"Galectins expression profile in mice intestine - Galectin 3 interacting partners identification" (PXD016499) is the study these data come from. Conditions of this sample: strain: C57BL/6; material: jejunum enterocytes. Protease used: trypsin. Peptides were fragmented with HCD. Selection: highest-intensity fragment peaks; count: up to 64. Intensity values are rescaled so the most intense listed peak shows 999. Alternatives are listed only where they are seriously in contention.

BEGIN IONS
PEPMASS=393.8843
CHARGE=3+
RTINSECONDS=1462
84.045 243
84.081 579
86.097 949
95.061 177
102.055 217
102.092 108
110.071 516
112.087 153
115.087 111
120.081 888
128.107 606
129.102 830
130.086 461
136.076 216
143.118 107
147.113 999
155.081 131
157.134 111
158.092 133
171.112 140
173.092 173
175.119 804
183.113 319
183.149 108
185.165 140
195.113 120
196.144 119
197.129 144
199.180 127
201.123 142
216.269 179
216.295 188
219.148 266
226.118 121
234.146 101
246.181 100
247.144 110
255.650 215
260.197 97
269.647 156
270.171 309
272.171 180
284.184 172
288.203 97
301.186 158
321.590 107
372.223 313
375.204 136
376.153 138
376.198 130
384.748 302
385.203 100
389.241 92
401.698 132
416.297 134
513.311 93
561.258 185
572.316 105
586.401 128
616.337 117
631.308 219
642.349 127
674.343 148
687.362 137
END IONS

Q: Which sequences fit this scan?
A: RFPHEQPLR
Posterior probability: 98%

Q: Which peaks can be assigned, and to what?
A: 175.119 is y1 +R, 288.203 is y2 +L, 513.311 is y4 +QP, 642.349 is y5 +E, 269.647 is b4(2+), 158.092 is y1-17, 84.045 is immonium E-18, 86.097 is immonium L/I, 102.055 is immonium E, 110.071 is immonium H, 112.087 is immonium R-17, 120.081 is immonium F

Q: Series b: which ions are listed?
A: b4.